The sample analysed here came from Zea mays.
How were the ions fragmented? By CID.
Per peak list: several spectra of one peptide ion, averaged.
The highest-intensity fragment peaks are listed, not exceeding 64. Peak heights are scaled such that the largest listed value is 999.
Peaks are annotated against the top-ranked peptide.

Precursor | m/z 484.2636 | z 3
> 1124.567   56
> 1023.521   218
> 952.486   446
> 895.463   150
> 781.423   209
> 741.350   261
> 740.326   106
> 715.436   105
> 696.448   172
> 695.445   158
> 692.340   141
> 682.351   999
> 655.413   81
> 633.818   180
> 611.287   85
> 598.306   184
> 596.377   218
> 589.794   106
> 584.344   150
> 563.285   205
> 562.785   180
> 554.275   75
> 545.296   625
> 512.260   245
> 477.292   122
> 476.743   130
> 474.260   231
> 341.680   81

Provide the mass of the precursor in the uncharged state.
(m/z − 1.00728) × 3 = 1449.769 Da.

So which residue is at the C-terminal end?
Arginine, symbol R.

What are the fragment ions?
474.260	y4
545.296	y5 +A
682.351	y6 +H
341.680	y6²⁺
781.423	y7 +V
895.463	y8 +N
952.486	y9 +G
476.743	y9²⁺
1023.521	y10 +A
512.260	y10²⁺
1124.567	y11 +T
562.785	y11²⁺
598.306	y12²⁺ +A
633.818	y13²⁺ +A
554.275	y11-NH3²⁺
589.794	y12-NH3²⁺
563.285	y11²⁺ 13C

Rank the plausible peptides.
ALAATAGNVHAAVER
Chance of being right: 99%

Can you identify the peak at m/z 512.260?
That peak, m/z 512.260, is y10²⁺: the last 10 residues (AGNVHAAVER), charge 2+.